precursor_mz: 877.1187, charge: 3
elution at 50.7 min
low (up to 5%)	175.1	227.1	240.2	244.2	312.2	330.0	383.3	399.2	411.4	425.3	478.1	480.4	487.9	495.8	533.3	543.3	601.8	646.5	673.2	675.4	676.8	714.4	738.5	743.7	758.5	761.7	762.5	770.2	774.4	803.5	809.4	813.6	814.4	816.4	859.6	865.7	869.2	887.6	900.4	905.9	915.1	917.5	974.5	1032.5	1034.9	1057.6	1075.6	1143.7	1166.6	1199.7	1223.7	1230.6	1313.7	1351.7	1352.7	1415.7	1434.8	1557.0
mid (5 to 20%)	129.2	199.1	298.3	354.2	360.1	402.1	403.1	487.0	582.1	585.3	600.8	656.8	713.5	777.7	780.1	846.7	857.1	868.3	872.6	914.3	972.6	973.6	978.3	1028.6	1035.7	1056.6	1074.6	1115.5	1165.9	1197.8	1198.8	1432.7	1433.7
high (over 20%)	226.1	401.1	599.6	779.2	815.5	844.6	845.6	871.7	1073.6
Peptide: ADITC[Carbamidomethyl]NKNGVPFDPQKPTITSGIR
Conf.: secure
Next best: n/a
Modified residues: carbamidomethylation on C5
Formula: C113H185N33O37S
Calculated mass: 2628.3330 Da
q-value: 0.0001
Precursor neutral mass: 2628.334 Da
Order taken from the database: A1-D2, C5-N6, G9-V10, P11-D13, P14-Q15, P17-T18, I19-I23
Assignments:
ion	m/z
y_11 2+	599.6
y_8	844.6
y_14 2+	779.2
y_8 13C	845.6
y_22 3+	815.5
b_4	401.1
b_10	1073.6
y_11	1197.8
y_17 2+	914.3
b_10 13C	1074.6
y_21 3+	777.7
b_13	1432.7
y_9 2+	487.0
y_20 2+	1115.5
y_16 2+	857.1
y_9	972.6
y_11 13C	1198.8
b_4 13C	402.1
b_10-NH3	1056.6
y_9 13C	973.6
b_4-H2O	383.3
b_7	803.5
y_1	175.1
b_13-NH3	1415.7
b_6	675.4
b_10-NH3 13C	1057.6
b_8-NH3	900.4
y_14	1557.0
y_6	646.5
b_8	917.5
b_5-H2O	543.3

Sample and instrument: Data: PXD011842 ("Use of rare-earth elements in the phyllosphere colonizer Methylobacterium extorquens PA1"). The sample was sourced from Methylorubrum extorquens PA1. Experimental condition: strain: PA1; material: bacterial cells. Enzymatic digestion was performed using trypsin. The mass spectrometer used was Orbitrap Fusion, with HCD as the fragmentation method. Fragment m/z values are accurate only to about 0.5.